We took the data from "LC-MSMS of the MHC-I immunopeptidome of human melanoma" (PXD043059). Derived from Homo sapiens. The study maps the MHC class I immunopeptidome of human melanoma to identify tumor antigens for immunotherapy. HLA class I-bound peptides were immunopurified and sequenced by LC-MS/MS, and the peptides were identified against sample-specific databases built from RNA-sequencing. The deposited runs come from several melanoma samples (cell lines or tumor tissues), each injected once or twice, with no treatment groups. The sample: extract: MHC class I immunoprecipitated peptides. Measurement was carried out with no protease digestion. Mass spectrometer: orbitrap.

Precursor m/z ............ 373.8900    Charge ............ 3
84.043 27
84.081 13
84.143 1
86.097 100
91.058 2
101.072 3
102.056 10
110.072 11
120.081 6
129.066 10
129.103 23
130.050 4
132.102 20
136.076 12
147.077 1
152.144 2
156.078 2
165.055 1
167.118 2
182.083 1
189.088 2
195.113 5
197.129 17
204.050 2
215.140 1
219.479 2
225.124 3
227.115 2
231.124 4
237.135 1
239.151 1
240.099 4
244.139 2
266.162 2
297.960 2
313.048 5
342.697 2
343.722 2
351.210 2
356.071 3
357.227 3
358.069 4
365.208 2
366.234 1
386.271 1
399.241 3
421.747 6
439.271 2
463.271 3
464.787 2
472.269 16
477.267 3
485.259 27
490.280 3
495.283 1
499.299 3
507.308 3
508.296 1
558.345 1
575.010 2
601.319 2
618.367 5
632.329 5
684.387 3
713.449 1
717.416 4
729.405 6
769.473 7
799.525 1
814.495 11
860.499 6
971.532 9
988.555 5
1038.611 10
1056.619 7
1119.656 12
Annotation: 84.081 = imm(K-NH3) | 86.097 = imm(L/I) | 101.072 = imm(Q) | 102.056 = imm(E) | 110.072 = imm(H) | 132.102 = y1 | 197.129 = a2 | 225.124 = b2 | 266.162 = KH internal | 357.227 = b6-H2O^2 | 366.234 = b6^2 | 421.747 = b7-H2O^2 | 439.271 = y7-H2O^2 | 472.269 = b4-H2O | 485.259 = y4-NH3 | 490.280 = b4 | 618.367 = b5 | 713.449 = b6-H2O | 860.499 = b7 | 971.532 = b8-NH3 | 988.555 = b8 | 1119.656 = parent
Call: (pyro)-QLKHKLEQL, probability 0.98
PTMs: cyclisation to pyroglutamate on the N-terminus; Molecular formula: C51H86N14O14; Calculated monoisotopic mass: 1118.6448 Da; Explained intensity: 55%; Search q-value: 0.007; Observed mass: 1118.648 Da; Stretches of unproven order: Q1-L2, K3-H4